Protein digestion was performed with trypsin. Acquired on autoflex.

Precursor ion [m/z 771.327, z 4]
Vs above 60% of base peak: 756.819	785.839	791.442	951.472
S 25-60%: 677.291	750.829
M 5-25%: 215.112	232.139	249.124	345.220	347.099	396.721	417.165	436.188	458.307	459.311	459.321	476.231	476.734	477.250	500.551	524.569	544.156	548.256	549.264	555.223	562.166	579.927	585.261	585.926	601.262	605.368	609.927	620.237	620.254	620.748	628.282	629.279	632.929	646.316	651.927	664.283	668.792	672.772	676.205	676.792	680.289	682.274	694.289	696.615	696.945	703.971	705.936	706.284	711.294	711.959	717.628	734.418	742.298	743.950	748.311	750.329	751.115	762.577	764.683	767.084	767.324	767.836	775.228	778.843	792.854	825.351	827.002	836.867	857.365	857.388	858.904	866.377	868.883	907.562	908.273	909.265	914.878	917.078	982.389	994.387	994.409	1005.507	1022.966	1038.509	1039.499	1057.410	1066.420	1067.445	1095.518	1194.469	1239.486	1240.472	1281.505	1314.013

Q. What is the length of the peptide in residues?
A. Length: 25 residues.

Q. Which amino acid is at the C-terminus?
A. It is arginine (R).

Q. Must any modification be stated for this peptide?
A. Yes. To report: carbamidomethylation on C3, carbamidomethylation on C14, carbamidomethylation on C15 and carbamidomethylation on C18.

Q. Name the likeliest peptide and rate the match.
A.
  KYC(+57.02)EHDFQMLFAPC(+57.02)C(+57.02)GSC(+57.02)GEFIIGR [secure]

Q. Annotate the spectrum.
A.
| m/z | ion |
|---|---|
| 232.139 | y2 +GR |
| 345.220 | y3 +I |
| 458.307 | y4 +I |
| 605.368 | y5 +F |
| 734.418 | y6 +E |
| 791.442 | y7 +G |
| 951.472 | y8 +C(+57.02) |
| 476.231 | y8(2+) |
| 1038.509 | y9 +S |
| 1095.518 | y10 +G |
| 548.256 | y10(2+) |
| 628.282 | y11(2+) +C(+57.02) |
| 756.819 | y13(2+) +PC(+57.02) |
| 417.165 | b6(2+) |
| 1239.486 | b9 +FQM |
| 620.254 | b9(2+) |
| 676.792 | b10(2+) +L |
| 750.329 | b11(2+) +F |
| 500.551 | b11(3+) |
| 785.839 | b12(2+) +A |
| 609.927 | b14(3+) +PC(+57.02) |
| 994.409 | b15(2+) +C(+57.02) |
| 682.274 | b16(3+) +G |
| 1066.420 | b17(2+) +S |
| 711.294 | b17(3+) |
| 215.112 | y2-17 |
| 748.311 | y13-17(2+) |
| 857.365 | y15-17(2+) |
| 825.351 | b13-18(2+) |
| 1057.410 | b17-18(2+) |
| 767.084 | parent-17(4+) |
| 347.099 | internal C(+57.02)GE |
| 476.734 | y8(2+) 13C |
| 750.829 | b11(2+) 13C |

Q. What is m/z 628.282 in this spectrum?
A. m/z: 628.282 | Ion: y11(2+) | Description: the last 11 residues (CGSCGEFIIGR), charge 2+

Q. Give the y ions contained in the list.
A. y2, y3, y4, y5, y6, y7, y8, y9, y10, y11 and y13.

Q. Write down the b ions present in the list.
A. b6, b9, b10, b11, b12, b14, b15, b16 and b17.

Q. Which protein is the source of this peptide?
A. LIM and senescent cell antigen-like-containing domain protein 2 (LIMS2, Q7Z4I7), residues 62 to 86.